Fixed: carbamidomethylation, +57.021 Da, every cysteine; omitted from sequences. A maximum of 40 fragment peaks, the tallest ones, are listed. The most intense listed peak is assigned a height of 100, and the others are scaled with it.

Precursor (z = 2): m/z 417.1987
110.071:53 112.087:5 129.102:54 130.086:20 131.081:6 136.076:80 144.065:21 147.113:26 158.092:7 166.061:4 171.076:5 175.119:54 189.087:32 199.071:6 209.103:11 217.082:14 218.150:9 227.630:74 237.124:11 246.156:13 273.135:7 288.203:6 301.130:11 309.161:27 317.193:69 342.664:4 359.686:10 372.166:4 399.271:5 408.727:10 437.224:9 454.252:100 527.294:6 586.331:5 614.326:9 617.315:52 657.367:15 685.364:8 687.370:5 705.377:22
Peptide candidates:
- DTYHAAR	0.99
Mods: none | Explained intensity: 72% | Bonds covered: 6 of 6 | Neutral mass: 832.383 Da | Termini: one end was not made by the enzyme | Residues the ladder does not order: none
Explained peaks: 175.12 (y1) | 246.16 (y2) | 317.19 (y3) | 454.25 (y4) | 227.63 (y4 2+) | 617.32 (y5) | 309.16 (y5 2+) | 359.69 (y6 2+) | 217.08 (b2) | 158.09 (y1-NH3) | 437.22 (y4-NH3) | 199.07 (b2-H2O) | 189.09 (a2) | 209.10 (internal-HA) | 273.14 (internal-YH-CO) | 301.13 (internal-YH) | 372.17 (internal-YHA) | 110.07 (imm H) | 112.09 (imm R-NH3) | 136.08 (imm Y)

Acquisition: The proteins had been digested by trypsin. Spectra were acquired by HCD fragmentation; the instrument was Orbitrap Exploris 480.